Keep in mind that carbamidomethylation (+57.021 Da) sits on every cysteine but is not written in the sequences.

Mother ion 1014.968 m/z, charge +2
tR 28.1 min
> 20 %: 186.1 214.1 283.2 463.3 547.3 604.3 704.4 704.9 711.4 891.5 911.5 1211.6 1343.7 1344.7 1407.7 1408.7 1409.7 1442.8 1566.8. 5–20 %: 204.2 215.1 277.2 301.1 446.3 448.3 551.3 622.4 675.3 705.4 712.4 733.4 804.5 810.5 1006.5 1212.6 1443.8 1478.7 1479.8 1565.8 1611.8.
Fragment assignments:
204.2,y2
448.3,y4
547.3,y5
733.4,y7
804.5,y8
1211.6,y11
1407.7,y13
704.4,y13^2
1478.7,y14
1565.8,y15
214.1,b2
301.1,b3
551.3,b5
622.4,b6
283.2,b3-H2O
446.3,b4-H2O
604.3,b6-H2O
186.1,a2 or y2-H2O
1212.6,y11 iso1
Likeliest peptide: NVSYSAPVMM(+15.99)EASVVEDGK (55%); else NVSYSAPVM(+15.99)MEASVVEDGK (40%)
The peaks do not settle the modification site.
Protein: DNA-directed RNA polymerase subunit beta (Nmar_0347, A9A459)
Position in protein: 89-107
Organism: Nitrosopumilus maritimus
Observed mass: 2027.921 Da

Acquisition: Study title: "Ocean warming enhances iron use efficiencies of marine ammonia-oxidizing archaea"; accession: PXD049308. organism=Nitrosopumilus maritimus SCM1. Sample conditions: strain: SCM1; material: whole cells; medium: trace metal clean medium with 1 mM ammonia. Proteins were subjected to digestion with trypsin. Instrument | Orbitrap Fusion. Fragment m/z values are accurate only to about 0.5.